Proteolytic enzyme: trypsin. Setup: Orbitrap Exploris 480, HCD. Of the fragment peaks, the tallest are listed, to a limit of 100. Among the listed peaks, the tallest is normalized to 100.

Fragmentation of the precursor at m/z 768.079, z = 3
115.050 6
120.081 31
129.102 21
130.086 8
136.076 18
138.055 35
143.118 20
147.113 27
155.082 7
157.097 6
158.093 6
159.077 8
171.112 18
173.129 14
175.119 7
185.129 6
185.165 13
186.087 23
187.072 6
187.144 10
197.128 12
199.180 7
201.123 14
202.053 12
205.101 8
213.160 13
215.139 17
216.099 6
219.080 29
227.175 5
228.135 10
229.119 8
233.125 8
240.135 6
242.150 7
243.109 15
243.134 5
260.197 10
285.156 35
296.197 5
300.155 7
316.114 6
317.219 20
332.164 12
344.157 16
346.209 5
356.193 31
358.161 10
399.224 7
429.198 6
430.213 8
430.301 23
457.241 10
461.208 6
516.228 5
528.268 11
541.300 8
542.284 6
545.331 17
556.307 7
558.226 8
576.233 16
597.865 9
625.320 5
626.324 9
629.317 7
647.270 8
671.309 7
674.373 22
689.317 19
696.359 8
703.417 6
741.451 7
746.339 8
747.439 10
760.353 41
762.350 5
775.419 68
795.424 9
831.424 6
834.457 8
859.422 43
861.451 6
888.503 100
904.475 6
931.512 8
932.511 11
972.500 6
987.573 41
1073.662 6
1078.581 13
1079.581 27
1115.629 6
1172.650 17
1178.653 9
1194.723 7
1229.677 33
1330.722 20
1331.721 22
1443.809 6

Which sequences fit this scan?
AM[+15.9949]LEDIAVLTGGQVITEDLGLK, 0.99

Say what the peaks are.
mz,ion
147.113,y1
260.197,y2
317.219,y3
430.301,y4
545.331,y5
674.373,y6
775.419,y7
888.503,y8
987.573,y9
1115.629,y10
1172.650,y11
1229.677,y12
1330.722,y13
1443.809,y14
219.080,b2
332.164,b3
461.208,b4
576.233,b5
689.317,b6
760.353,b7
859.422,b8
972.500,b9
129.102,y1-H2O
130.086,y1-NH3
155.082,b2-CH4SO
558.226,b5-H2O
625.320,b6-CH4SO
671.309,b6-H2O
696.359,b7-CH4SO
795.424,b8-CH4SO
831.424,a8
115.050,GG internal
158.093,GQ-CO internal
159.077,TG internal
185.129,IA internal
185.165,VL-CO internal
186.087,GQ internal
187.144,LT-CO internal
197.128,LT-H2O internal
201.123,DI-CO internal
213.160,VL internal
215.139,LT internal
216.099,TGG internal
228.135,QV internal
229.119,DI internal
243.109,GGQ internal
243.134,LE internal
300.155,DIA internal
344.157,TGGQ internal
358.161,LED internal
399.224,DIAV internal
429.198,EDIA internal
1331.721,y13 13C
Probable second peptide in the scan: AVNAVFASIEEALAK (2+), giving b2 171.112, b3 285.156, b4 356.193, y9 931.512, y10 1078.581